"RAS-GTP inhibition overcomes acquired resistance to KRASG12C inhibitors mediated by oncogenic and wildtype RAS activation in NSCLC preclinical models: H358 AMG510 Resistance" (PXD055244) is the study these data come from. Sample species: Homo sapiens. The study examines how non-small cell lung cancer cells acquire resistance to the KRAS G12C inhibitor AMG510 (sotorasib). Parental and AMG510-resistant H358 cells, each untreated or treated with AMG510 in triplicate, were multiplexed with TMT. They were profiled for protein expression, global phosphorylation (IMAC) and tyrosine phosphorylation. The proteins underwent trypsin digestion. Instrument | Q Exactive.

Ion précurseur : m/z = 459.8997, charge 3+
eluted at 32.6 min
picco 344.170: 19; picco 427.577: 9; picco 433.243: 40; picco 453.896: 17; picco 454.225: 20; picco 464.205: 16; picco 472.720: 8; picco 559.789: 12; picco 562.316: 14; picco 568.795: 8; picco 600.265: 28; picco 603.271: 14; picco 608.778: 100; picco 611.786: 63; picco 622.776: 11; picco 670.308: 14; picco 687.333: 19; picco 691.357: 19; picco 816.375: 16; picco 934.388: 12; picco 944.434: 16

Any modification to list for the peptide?
Yes, modified as follows: a TMTpro tag on the N-terminus and phosphorylation on Y4.

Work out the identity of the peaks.
687.333 [y4] | 344.170 [y4++] | 816.375 [y5] | 944.434 [y6] | 472.720 [y6++] | 562.316 [b2] | 691.357 [b3] | 934.388 [b4] | 670.308 [y4-NH3] | 464.205 [y6-NH3++] | 453.896 [prec-H2O+++] | 454.225 [prec-NH3+++]

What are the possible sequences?
[TMTpro]-EQEY[Phospho]IRR - confident, 98%

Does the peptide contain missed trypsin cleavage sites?
The missed-cleavage count is 1, with no cut after R6.

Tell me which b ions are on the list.
b2, b3 and b4.